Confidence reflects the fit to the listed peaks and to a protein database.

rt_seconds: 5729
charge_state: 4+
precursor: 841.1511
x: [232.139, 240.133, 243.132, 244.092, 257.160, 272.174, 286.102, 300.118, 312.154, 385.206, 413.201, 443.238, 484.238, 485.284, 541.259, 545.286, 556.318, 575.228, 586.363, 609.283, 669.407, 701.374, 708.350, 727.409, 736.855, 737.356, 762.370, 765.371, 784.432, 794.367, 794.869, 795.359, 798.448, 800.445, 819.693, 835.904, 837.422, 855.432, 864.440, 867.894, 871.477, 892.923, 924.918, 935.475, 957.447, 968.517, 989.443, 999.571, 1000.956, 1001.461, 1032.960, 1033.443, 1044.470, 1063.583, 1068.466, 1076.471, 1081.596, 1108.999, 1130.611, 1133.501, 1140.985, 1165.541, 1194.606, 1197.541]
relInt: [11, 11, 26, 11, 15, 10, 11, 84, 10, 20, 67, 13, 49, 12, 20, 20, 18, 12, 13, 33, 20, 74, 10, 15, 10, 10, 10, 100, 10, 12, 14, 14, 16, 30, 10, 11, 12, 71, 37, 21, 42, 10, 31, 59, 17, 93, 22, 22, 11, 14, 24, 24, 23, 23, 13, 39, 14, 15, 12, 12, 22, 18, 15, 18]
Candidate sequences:
1) (ac)-AADLAGKWILESSENFDDYMKAVGVGM(ox)VMR [weak, 55%]
2) (ac)-AADLAGKWILESSENFDDYMKAVGVGMVM(ox)R [weak, 45%]
Peak identities, taking the likeliest candidate:
* 243.132 = int. LE
* 244.092 = int. EN
* 257.160 = int. AGK
* 300.118 = b3
* 385.206 = a4
* 413.201 = b4
* 443.238 = int. AGKW
* 484.238 = b5
* 485.284 = int. GKWI
* 541.259 = b6
* 545.286 = y5-CH4SO
* 609.283 = y5
* 701.374 = y7-CH4SO
* 708.350 = y6
* 736.855 = y13^2+
* 737.356 = y13^2+ isotope
* 762.370 = y14-CH4SO^2+
* 765.371 = y7
* 794.367 = y14^2+
* 794.869 = y14^2+ isotope
* 800.445 = y8-CH4SO
* 835.904 = y15-CH4SO^2+
* 837.422 = b8-H2O
* 855.432 = b8
* 864.440 = y8
* 867.894 = y15^2+
* 871.477 = y9-CH4SO
* 892.923 = y16-CH4SO^2+
* 924.918 = y16^2+
* 935.475 = y9
* 957.447 = y17-CH4SO^2+
* 968.517 = b9
* 989.443 = y17^2+
* 999.571 = y10-CH4SO
* 1000.956 = y18-CH4SO^2+
* 1001.461 = y18-CH4SO^2+ isotope
* 1032.960 = y18^2+
* 1044.470 = y19-CH4SO^2+
* 1076.471 = y19^2+
* 1081.596 = b10
* 1108.999 = y20-CH4SO^2+
* 1130.611 = y11-CH4SO
* 1140.985 = y20^2+
* 1165.541 = y21-CH4SO^2+
* 1194.606 = y11
* 1197.541 = y21^2+

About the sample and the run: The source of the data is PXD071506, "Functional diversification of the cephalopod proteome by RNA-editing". Species listed for the study: Homo sapiens and Doryteuthis pealeii. The sample was digested using trypsin. Run on Orbitrap Exploris 480, fragmented with HCD.